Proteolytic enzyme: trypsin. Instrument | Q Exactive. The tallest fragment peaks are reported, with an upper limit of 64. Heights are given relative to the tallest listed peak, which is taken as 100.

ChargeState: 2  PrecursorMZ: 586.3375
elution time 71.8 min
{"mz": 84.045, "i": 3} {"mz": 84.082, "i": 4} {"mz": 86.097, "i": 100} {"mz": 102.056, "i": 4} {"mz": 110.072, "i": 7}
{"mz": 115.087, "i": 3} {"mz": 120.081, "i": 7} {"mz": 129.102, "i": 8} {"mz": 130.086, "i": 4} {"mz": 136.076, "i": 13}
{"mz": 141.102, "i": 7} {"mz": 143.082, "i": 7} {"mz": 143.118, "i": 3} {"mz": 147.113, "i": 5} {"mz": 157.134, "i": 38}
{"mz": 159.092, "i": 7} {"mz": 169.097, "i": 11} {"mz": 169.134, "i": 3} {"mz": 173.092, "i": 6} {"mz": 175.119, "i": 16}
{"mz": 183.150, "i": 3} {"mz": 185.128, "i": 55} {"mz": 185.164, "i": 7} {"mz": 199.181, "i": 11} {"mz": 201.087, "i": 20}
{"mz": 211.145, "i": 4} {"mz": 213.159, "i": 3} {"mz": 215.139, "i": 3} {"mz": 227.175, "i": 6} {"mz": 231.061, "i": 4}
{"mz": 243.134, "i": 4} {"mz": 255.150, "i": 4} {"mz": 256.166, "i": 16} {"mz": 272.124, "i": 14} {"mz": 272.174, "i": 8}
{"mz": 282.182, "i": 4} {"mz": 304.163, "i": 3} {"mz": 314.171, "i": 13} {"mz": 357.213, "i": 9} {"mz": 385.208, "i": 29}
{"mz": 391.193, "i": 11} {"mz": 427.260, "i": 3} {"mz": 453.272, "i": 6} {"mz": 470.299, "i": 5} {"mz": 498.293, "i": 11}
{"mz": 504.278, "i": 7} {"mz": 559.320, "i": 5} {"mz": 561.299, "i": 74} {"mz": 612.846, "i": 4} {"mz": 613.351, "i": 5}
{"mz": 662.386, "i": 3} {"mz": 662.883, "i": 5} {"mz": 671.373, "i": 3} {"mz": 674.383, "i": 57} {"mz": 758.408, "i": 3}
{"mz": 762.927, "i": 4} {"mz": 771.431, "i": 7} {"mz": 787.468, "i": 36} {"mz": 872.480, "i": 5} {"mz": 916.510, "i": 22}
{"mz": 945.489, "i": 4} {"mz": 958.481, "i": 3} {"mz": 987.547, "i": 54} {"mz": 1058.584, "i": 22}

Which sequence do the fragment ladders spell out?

Given a precursor m/z of 586.3375 and a charge of 2+, the neutral mass equals 1170.660 Da.

y series (read from the C-terminus; start 19.018, water plus a proton):
y1 175.119: +156.101 = R
y2 304.163: +129.044 = E
y3 391.193: +87.030 = S
y4 504.278: +113.085 = L/I
y5 561.299: +57.021 = G
y6 674.383: +113.084 = L/I
y7 787.468: +113.085 = L/I
y8 916.510: +129.042 = E
y9 987.547: +71.037 = A
y10 1058.584: +71.037 = A
Remaining mass between the last y ion and MH+: 113.08 = L/I

b fragments, read from the N-terminus, starting with one proton (1.007):
b2 185.128: +184.121 = a gap consistent with A + L/I
b3 256.166: +71.038 = A
b4 385.208: +129.042 = E
b5 498.293: +113.085 = L/I

The spectrum is assigned to IAAELLGLSER, calculated mass 1170.661 Da. Caveat: nothing in these steps tells L from I.

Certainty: 0.99
Matched peaks:
* 175.119 = y(1)
* 304.163 = y(2)
* 391.193 = y(3)
* 504.278 = y(4)
* 561.299 = y(5)
* 674.383 = y(6)
* 787.468 = y(7)
* 916.510 = y(8)
* 987.547 = y(9)
* 1058.584 = y(10)
* 185.128 = b(2)
* 256.166 = b(3)
* 385.208 = b(4)
* 498.293 = b(5)
* 157.134 = a(2)
* 357.213 = a(4)
* 470.299 = a(5)
* 115.087 = int. AA-CO
* 143.082 = int. AA
* 173.092 = int. AE-CO
* 199.181 = int. LL-CO
* 201.087 = int. AE
* 215.139 = int. EL-CO
* 227.175 = int. LL
* 243.134 = int. EL
* 272.124 = int. AAE
* 314.171 = int. AEL
* 84.045 = imm. E-H2O
* 86.097 = imm. L/I
* 102.056 = imm. E